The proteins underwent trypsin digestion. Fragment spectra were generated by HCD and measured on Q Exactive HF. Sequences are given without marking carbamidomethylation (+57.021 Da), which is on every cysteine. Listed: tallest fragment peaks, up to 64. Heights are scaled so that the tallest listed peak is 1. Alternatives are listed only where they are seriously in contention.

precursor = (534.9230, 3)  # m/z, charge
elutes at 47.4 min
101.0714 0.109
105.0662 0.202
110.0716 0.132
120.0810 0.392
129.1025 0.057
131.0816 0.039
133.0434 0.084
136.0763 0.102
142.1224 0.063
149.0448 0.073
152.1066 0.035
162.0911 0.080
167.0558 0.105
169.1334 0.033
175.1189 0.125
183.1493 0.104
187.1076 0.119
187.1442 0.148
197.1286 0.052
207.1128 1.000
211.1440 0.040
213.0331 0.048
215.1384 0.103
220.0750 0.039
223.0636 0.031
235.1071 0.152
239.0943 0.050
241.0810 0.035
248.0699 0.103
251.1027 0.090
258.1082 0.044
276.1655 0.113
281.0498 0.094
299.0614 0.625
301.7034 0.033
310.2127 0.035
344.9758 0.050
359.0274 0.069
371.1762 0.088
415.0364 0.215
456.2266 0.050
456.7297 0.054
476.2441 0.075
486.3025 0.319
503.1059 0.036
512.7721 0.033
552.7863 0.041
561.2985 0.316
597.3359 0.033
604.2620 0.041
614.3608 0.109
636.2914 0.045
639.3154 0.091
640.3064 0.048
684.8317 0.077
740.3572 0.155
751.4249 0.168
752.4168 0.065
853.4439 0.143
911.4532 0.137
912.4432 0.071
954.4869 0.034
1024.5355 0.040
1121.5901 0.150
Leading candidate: SFSCPLCHQPLTR
Probability correct: 99%
Mods: only the fixed ones
Molecular formula: C68H107N21O20S2
Calculated monoisotopic mass: 1601.7443 Da
Precursor mass error: +1.8 ppm
Explained intensity: 59%
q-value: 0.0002
Observed mass: 1601.747 Da
Interpreted peaks: imm. Q at 101.07, imm. H at 110.07, imm. F at 120.08, imm. C(cam) at 133.04, y1 at 175.12, int(PL-28) at 183.15, int(LT-28) at 187.14, int(LT-18) at 197.13, a2 at 207.11, int(PL) at 211.14, int(LT) at 215.14, int(SC-28) at 220.08, b2 at 235.11, int(SC) at 248.07, y2 at 276.17, int(CPL) at 371.18, y7(2+) at 456.23, y7(2+) isotope at 456.73, y4 at 486.30, y8(2+) at 512.77, y9-17(2+) at 552.79, y9(2+) at 561.30, y5-17 at 597.34, y5 at 614.36, int(PLCHQ) at 636.29, y11(2+) at 684.83, y6 at 751.42, y7 at 911.45, y8 at 1024.54, y9 at 1121.59